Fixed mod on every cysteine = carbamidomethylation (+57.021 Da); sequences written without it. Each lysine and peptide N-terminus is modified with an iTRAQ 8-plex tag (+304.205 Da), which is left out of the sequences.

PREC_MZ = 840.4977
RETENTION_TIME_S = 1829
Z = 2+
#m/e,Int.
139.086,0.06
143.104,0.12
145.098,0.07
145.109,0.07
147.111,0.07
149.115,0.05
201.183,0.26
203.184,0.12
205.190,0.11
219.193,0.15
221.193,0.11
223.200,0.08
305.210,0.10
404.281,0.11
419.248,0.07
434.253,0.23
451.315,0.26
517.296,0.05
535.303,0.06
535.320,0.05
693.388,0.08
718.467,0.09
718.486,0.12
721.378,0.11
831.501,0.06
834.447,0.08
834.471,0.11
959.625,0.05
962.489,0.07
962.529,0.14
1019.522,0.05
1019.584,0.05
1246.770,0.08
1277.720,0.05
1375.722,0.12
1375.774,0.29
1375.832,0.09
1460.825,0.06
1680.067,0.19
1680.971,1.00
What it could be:
  ETWLQGPLK - 99%
PTMs: only the fixed ones
Calculated mass: 1678.9868 Da
Share of listed intensity explained: 28%
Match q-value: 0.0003
Protein: glutathione transferase (GSTP1, A0ABI7Z468)
Position in protein: 265-273
Organism: Felis catus
Measured neutral mass: 1678.981 Da
Residues whose order the peaks leave open: G6-L8
Peak annotations:
  305.210 intact tag
  434.253 b1
  451.315 y1
  517.296 b2-H2O
  535.303 b2
  693.388 a3
  718.467 y4
  721.378 b3
  831.501 precursor-H2O 2+
  834.471 b4
  959.625 y6
  962.529 b5
  1246.770 y8

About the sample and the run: Organism: Felis catus. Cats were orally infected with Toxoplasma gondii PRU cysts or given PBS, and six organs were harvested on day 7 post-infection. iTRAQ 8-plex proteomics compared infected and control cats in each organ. The peptides result from digestion with trypsin. Measurements were performed with TripleTOF 5600 as the instrument.